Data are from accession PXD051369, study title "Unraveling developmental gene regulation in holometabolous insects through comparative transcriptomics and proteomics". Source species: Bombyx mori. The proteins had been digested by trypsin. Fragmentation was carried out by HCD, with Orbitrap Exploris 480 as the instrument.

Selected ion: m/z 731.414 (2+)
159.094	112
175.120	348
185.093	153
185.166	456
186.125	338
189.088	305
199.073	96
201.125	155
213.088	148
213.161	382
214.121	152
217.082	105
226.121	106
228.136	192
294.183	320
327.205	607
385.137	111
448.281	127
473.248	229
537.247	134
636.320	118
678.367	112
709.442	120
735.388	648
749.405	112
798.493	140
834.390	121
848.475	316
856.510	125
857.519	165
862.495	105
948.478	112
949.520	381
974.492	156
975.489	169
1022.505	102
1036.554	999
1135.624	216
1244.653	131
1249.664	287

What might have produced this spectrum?
VLNVSTIGTSAMLR
Conf.: very high
Not ruled out: -

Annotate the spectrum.
y1 175.120
a2 185.166
internal NV-CO 186.125
internal ST 189.088
b2 213.161
internal NV 214.121
internal LN 228.136
b3 327.205
y6 678.367
y7 735.388
y8 848.475
y9 949.520
y10 1036.554
y11 1135.624
y12 1249.664

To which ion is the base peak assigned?
The ion y10 accounts for m/z 1036.554: the last 10 residues (STIGTSAMLR), charge 1+.

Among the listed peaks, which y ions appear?
y1, y6, y7, y8, y9, y10, y11 and y12.

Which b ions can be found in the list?
b2 and b3.

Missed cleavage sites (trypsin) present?
No, none.